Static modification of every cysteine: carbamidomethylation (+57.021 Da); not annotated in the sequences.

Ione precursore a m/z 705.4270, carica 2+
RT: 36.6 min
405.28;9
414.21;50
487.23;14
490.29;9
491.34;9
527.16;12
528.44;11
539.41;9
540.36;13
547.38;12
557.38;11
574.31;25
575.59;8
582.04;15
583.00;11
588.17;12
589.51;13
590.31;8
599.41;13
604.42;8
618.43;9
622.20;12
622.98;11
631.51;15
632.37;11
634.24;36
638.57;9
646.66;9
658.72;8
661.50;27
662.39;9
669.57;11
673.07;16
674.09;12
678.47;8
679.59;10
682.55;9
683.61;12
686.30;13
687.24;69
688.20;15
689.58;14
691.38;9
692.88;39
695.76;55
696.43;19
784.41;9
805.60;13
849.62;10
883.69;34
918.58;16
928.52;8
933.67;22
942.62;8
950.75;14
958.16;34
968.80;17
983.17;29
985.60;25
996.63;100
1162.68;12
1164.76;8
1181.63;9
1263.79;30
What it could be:
1. VILVGGSTRIPAVQ, probability 99%
Modified residues: none
Bond coverage: 9 of 13
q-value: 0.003
Organism: Bacillus subtilis
Measured neutral mass: 1408.839 Da
Identified fragments:
414.21 y4
539.41 b6
599.41 y12++
696.43 p-H2O++
784.41 y7
883.69 b9
928.52 y9
985.60 y10
996.63 b10
1164.76 b12
1263.79 b13

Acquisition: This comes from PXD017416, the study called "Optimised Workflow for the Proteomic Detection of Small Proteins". Taxonomy: Bacillus subtilis subsp. subtilis str. 168. Recorded for this sample: strain: 168 trp+; material: cells (intracellular proteins); extract: Lys-C digest; method: LTQ Orbitrap Elite, CID. Fragmentation used: CID. Fragment tolerance: 0.5 m/z.